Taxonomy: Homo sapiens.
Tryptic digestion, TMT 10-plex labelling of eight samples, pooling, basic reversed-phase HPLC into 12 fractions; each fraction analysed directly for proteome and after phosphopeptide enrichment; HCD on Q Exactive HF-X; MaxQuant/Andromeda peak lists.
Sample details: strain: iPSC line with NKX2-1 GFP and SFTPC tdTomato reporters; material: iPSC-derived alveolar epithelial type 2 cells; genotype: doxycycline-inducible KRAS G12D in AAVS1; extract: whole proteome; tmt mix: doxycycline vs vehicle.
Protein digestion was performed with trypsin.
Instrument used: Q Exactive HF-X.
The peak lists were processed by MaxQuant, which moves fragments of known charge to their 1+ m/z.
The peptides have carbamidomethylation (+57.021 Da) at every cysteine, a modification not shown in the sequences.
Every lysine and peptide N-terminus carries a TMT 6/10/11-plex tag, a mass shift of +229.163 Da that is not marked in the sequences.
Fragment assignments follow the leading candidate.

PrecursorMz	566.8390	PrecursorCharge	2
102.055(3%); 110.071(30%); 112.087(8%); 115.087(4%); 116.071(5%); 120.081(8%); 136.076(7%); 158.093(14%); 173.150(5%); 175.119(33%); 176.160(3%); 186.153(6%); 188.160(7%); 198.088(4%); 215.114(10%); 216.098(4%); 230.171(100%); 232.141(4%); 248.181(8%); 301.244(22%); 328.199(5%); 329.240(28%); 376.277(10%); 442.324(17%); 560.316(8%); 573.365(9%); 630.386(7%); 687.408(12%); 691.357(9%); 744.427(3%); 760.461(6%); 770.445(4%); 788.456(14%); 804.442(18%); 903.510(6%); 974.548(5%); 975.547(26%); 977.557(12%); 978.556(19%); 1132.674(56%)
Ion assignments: 175.12 = y1 +R | 232.14 = y2 +G | 560.32 = y6 | 691.36 = y7 +M | 804.44 = y8 +L | 329.24 = b1 +V | 442.32 = b2 +L | 573.37 = b3 +M | 630.39 = b4 +G | 687.41 = b5 +G | 788.46 = b6 +T | 158.09 = y1-NH3 | 215.11 = y2-NH3 | 328.20 = y3-NH3 | 770.45 = b6-H2O | 301.24 = a1 | 760.46 = a6 | 1132.67 = precursor | 198.09 = internal-GGT-H2O | 216.10 = internal-GGT | 112.09 = immonium R-NH3 | 230.17 = whole tag
Top candidate: VLMGGTLGR
Confidence: firm, 99%
Lower-ranked matches: -
Modified residues: only the fixed ones; Molecular formula: C46[13C]4H90N13[15N]O13S; Precursor mass error: -0.2 ppm; Intensity explained: 70%; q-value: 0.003; From protein: Epithelial splicing regulatory protein 2 (ESRP2, Q9H6T0); Position in protein: 561-569; Observed mass: 1131.663 Da